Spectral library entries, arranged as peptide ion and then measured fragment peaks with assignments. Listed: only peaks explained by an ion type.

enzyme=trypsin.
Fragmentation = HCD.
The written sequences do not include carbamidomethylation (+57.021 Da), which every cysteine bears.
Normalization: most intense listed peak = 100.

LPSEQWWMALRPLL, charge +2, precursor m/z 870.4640
159.0916	66	imm. W
183.1495	28	a2
185.0925	18	internal PS
211.1441	48	b2
227.1751	18	y2-H2O
314.1366	16	internal PSE
427.2191	13	b4
442.1934	57	internal PSEQ
498.3427	24	y4
611.4222	28	y5
682.4620	43	y6
813.5015	62	y7
999.5820	100	y8
1185.6595	93	y9
1313.7229	36	y10
1529.7947	36	y12
1530.7970	51	y12 isotope
Conf.: fairly high

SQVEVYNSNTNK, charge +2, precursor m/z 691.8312
129.1024	5	y1-H2O
130.0861	3	y1-NH3
136.0756	10	imm. Y
147.1132	4	y1
188.1035	4	a2
198.0864	3	b2-H2O
199.0718	9	b2-NH3
201.1232	8	internal VE-CO
216.0981	100	b2
229.1191	11	internal VE
244.1292	3	y2-NH3
261.1557	5	y2
278.1141	3	internal YN
315.1659	12	b3
328.1853	4	internal VEV
362.2022	4	y3
444.2083	8	b4
476.2473	5	y4
563.2836	9	y5
677.3242	9	y6
823.3547	3	y7-NH3
840.3868	21	y7
939.4536	18	y8
1051.4768	3	y9-NH3
1068.4908	13	y9
1167.5641	16	y10
Conf.: high